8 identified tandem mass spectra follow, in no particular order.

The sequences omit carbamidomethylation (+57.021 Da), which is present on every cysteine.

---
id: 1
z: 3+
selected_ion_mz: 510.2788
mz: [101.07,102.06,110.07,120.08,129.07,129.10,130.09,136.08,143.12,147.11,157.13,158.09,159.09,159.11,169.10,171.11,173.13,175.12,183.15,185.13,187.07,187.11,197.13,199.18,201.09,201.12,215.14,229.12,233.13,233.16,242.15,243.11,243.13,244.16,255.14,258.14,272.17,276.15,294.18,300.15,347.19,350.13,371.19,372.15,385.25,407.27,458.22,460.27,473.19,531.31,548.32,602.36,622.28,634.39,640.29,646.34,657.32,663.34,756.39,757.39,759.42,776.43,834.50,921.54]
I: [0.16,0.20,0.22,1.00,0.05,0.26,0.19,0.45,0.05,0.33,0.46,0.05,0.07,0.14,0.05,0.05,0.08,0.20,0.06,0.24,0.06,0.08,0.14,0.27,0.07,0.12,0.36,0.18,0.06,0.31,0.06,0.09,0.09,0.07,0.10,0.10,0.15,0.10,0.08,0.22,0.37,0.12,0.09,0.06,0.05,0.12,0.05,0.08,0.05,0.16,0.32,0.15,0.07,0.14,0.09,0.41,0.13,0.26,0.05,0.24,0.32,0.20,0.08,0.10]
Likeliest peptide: ALTNQEILDAIAEK [99%]
Chemical formula: C66H113N17O24
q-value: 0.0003
Peak labels: Imm-Q at 101.07, Imm-E at 102.06, y1-H2O at 129.10, y1-NH3 at 130.09, y1 at 147.11, a2 at 157.13, b2 at 185.13, y2-H2O at 258.14, y2 at 276.15, internal LDA at 300.15, y3 at 347.19, internal QEI at 371.19, internal NQE at 372.15, y4 at 460.27, internal TNQE at 473.19, y5 at 531.31, b6-NH3 at 640.29, y6 at 646.34, b6 at 657.32, y7 at 759.42

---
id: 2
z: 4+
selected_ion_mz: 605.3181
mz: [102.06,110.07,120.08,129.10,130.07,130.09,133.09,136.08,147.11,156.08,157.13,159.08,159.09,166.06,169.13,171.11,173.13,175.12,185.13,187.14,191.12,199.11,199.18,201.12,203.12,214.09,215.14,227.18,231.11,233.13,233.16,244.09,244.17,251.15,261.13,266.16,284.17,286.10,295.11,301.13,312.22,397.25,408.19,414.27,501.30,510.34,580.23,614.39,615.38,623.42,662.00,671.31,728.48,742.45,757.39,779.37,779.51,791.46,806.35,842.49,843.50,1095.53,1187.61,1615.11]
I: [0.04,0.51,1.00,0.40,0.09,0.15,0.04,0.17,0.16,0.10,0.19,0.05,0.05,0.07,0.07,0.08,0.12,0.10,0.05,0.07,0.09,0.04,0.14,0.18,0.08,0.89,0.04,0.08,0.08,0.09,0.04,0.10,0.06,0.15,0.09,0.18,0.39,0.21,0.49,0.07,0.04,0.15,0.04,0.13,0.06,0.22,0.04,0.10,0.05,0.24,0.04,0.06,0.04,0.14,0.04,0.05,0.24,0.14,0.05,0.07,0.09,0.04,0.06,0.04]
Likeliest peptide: FM(+15.99)ISAFEAHYPESLGVLLIHK [90%]
Chemical formula: C114H172N26O30S
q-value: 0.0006
Peak labels: Imm-E at 102.06, Imm-H at 110.07, Imm-F at 120.08, y1-H2O at 129.10, y1-NH3 at 130.09, Imm-Y at 136.08, y1 at 147.11, internal SA at 159.08, internal LG at 171.11, internal IS-CO at 173.13, internal LL-CO at 199.18, internal IS at 201.12, internal LL at 227.18, b2-CH4SO at 231.11, internal M(+15.99)I-CO at 233.13, internal IH at 251.15, internal M(+15.99)I at 261.13, y2-H2O at 266.16, y2 at 284.17, b2 at 295.11, internal HY at 301.13, y5++ at 312.22, y3 at 397.25, b3 at 408.19, y4 at 510.34, y5 at 623.42, y7 at 779.51

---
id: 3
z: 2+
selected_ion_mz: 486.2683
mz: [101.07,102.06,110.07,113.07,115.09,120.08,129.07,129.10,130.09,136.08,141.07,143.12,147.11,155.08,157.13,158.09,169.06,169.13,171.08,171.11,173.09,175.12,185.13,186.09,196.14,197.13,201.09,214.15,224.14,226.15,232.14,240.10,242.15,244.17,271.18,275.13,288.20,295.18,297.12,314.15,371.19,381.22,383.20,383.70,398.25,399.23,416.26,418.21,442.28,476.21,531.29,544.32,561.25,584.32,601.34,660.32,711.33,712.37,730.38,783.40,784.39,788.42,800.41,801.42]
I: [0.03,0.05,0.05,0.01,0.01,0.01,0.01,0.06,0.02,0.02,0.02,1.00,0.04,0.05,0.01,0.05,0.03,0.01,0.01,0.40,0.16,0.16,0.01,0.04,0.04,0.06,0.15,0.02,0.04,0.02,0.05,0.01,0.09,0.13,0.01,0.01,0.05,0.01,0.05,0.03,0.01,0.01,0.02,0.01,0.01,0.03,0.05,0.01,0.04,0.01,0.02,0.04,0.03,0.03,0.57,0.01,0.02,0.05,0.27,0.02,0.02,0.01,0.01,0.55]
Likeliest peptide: GIAEGQQIR [99%]
Chemical formula: C40H70N14O14
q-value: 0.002
Peak labels: Imm-Q at 101.07, Imm-E at 102.06, a2 at 143.12, internal IA-CO at 157.13, y1-NH3 at 158.09, b2 at 171.11, internal AE-CO at 173.09, y1 at 175.12, internal IA at 185.13, internal GQ at 186.09, internal AE at 201.09, a3 at 214.15, b3-H2O at 224.14, b3 at 242.15, y2-NH3 at 271.18, y2 at 288.20, internal GQQ at 314.15, b4 at 371.19, y3-H2O at 398.25, y3-NH3 at 399.23, y3 at 416.26, y4 at 544.32, y5-NH3 at 584.32, y5 at 601.34, y6-H2O at 712.37, y6 at 730.38, y7-NH3 at 784.39, y7 at 801.42

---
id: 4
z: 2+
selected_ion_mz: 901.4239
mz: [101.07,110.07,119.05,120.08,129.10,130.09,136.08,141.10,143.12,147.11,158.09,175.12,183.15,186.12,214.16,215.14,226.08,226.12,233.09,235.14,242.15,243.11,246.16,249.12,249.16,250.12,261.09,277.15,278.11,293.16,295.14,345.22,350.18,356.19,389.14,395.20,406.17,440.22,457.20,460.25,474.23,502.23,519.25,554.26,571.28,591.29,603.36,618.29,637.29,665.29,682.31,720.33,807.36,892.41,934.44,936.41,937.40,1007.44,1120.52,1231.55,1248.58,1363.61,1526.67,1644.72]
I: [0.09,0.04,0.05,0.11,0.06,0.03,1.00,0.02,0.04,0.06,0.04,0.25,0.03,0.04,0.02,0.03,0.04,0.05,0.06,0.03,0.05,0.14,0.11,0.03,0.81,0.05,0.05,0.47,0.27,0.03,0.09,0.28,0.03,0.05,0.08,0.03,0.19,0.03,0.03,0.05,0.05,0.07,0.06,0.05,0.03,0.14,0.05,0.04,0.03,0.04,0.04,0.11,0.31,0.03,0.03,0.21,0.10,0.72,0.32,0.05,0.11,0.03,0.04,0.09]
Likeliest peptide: YIYNQLAESEMDVAR [99%]
Chemical formula: C78H120N20O27S
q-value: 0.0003
Peak labels: Imm-Q at 101.07, Imm-Y at 136.08, y1-NH3 at 158.09, y1 at 175.12, internal QL-CO at 214.16, internal EM-CO at 233.09, internal QL at 242.15, internal NQ at 243.11, y2 at 246.16, a2 at 249.16, internal YN-CO at 250.12, internal EM at 261.09, b2 at 277.15, internal YN at 278.11, y3 at 345.22, internal NQL at 356.19, internal YNQ at 406.17, b3 at 440.22, y4 at 460.25, internal IYNQ at 519.25, b4 at 554.26, y5 at 591.29, b5-NH3 at 665.29, b5 at 682.31, y6 at 720.33, y7 at 807.36, precursor-H2O++ at 892.41, y8 at 936.41, y9 at 1007.44, y10 at 1120.52, y11-NH3 at 1231.55, y11 at 1248.58

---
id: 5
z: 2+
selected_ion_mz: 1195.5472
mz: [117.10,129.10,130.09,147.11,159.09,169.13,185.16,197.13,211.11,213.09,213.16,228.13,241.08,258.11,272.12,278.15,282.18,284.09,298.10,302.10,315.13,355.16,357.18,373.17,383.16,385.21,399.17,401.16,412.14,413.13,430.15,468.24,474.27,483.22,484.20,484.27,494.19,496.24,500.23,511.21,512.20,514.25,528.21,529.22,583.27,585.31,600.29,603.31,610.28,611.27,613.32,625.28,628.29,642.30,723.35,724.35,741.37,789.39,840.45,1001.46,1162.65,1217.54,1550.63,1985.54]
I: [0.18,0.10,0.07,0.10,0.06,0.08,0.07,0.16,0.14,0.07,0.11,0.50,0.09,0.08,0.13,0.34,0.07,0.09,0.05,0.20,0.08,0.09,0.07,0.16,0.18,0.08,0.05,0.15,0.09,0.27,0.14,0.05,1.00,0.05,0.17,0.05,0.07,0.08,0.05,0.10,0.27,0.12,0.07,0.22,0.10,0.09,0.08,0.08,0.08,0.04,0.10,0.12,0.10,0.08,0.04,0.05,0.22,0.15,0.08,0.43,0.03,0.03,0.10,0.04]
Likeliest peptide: VQEGDVLVSDMTDPDWEPVMK [99%]
Chemical formula: C103H160N24O37S2
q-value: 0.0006
Peak labels: y1-H2O at 129.10, y1-NH3 at 130.09, y1 at 147.11, Imm-W at 159.09, internal PV-CO at 169.13, internal VL-CO at 185.16, internal PV at 197.13, b2-NH3 at 211.11, internal DP at 213.09, internal VL at 213.16, b2 at 228.13, internal QE at 258.11, internal GDV at 272.12, y2 at 278.15, internal EGD-H2O at 284.09, internal EGD at 302.10, internal QEG at 315.13, b3 at 357.18, internal GDVL at 385.21, internal PDW at 399.17, internal EGDV at 401.16, internal QEGD at 430.15, y4 at 474.27, b5-H2O at 511.21, b5-NH3 at 512.20, internal PDWE at 528.21, b5 at 529.22, y5-H2O at 585.31, a6 at 600.29, y5 at 603.31, b6-H2O at 610.28, b6-NH3 at 611.27, b6 at 628.29, b7-H2O at 723.35, b7-NH3 at 724.35, b7 at 741.37, y6 at 789.39, b8 at 840.45, y8 at 1001.46, y10 at 1217.54, y13 at 1550.63

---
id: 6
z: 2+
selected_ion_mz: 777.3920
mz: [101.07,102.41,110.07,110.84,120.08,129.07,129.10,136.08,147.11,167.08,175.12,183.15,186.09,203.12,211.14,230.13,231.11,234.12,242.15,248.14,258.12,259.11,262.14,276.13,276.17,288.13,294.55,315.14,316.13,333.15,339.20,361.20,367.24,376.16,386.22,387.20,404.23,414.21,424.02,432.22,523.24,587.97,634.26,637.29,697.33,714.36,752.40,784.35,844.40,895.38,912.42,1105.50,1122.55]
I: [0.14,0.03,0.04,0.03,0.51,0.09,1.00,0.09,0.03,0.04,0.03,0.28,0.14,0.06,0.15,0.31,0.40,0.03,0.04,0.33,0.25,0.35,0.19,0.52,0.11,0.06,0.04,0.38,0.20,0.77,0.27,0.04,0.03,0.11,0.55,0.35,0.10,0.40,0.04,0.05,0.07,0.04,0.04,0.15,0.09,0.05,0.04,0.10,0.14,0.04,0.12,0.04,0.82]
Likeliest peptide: QFGVPLQFNNFKD [99%]
Chemical formula: C73H104N18O20
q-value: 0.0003
Peak labels: a1 at 101.07, Imm-F at 120.08, internal PL-CO at 183.15, internal PL at 211.14, internal LQ at 242.15, a2 at 248.14, b2-H2O at 258.12, b2-NH3 at 259.11, y2 at 262.14, b2 at 276.13, internal FK at 276.17, b3-H2O at 315.14, b3-NH3 at 316.13, b3 at 333.15, internal PLQ at 339.20, internal FNN at 376.16, a4 at 404.23, b4-H2O at 414.21, b4 at 432.22, y5 at 637.29, internal PLQFNN at 714.36, b7-H2O at 752.40, y6 at 784.35, y7-NH3 at 895.38, y7 at 912.42, y9 at 1122.55

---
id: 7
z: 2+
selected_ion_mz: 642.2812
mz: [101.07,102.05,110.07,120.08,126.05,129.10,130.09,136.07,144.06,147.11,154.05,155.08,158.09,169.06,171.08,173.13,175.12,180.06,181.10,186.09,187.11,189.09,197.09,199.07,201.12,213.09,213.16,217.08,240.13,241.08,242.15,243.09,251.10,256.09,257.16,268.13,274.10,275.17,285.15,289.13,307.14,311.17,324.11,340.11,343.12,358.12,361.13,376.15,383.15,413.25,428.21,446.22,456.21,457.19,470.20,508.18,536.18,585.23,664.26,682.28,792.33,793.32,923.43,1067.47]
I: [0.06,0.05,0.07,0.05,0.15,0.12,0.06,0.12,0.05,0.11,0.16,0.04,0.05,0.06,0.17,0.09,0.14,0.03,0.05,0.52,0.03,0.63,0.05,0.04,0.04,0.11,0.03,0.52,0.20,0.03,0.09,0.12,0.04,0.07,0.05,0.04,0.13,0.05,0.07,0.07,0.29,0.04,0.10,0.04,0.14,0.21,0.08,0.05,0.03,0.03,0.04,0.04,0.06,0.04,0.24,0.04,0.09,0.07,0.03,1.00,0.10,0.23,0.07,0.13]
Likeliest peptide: SEGSLQPDYCK [99%]
Chemical formula: C53H82N14O21S
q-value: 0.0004
Peak labels: Imm-Q at 101.07, Imm-E at 102.05, y1-H2O at 129.10, y1-NH3 at 130.09, Imm-Y at 136.07, y1 at 147.11, internal SL-CO at 173.13, a2 at 189.09, b2-H2O at 199.07, internal SL at 201.12, internal PD at 213.09, b2 at 217.08, internal LQ at 242.15, b3-H2O at 256.09, b3 at 274.10, y2-H2O at 289.13, y2 at 307.14, b4-H2O at 343.12, b4 at 361.13, internal PDY at 376.15, b5-H2O at 456.21, y3 at 470.20, internal PDYC at 536.18, y4 at 585.23, y5 at 682.28, y6-H2O at 792.33, y6-NH3 at 793.32, y7 at 923.43, y9 at 1067.47

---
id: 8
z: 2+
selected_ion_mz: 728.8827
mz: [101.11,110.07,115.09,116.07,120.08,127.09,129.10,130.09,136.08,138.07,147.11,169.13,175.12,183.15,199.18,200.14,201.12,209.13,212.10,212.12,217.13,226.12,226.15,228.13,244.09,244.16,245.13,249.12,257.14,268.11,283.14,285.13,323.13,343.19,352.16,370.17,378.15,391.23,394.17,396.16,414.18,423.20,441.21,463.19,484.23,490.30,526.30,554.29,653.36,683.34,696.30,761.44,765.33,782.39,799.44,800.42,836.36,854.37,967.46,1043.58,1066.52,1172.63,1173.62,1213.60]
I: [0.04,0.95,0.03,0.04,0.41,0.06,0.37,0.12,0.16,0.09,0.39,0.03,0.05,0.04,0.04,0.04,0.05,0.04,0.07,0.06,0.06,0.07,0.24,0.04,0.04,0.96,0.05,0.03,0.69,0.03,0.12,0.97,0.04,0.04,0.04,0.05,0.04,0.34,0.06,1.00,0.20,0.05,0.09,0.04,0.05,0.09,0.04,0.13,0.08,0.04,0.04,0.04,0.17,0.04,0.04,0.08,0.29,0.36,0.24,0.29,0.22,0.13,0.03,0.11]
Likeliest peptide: HFEPNASAIVFPK [99%]
Chemical formula: C69H101N17O18
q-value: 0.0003
Peak labels: Imm-K at 101.11, Imm-H at 110.07, Imm-F at 120.08, y1-H2O at 129.10, y1-NH3 at 130.09, y1 at 147.11, internal PN at 212.10, internal FP-CO at 217.13, y2-H2O at 226.15, y2 at 244.16, internal FP at 245.13, a2 at 257.14, internal PNA at 283.14, b2 at 285.13, internal ASAI at 343.19, internal PNAS at 370.17, y3 at 391.23, b3-H2O at 396.16, b3 at 414.18, internal PNASA at 441.21, b9++ at 484.23, y4 at 490.30, internal PNASAI at 554.29, b6 at 696.30, y7 at 761.44, b7-H2O at 765.33, b8-H2O at 836.36, b8 at 854.37, b9 at 967.46, y10 at 1043.58, b10 at 1066.52, y11 at 1172.63, b11 at 1213.60

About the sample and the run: Protease used: trypsin. Analysis was carried out on Q Exactive. Charge deconvolution was applied to those fragments whose charge was readable.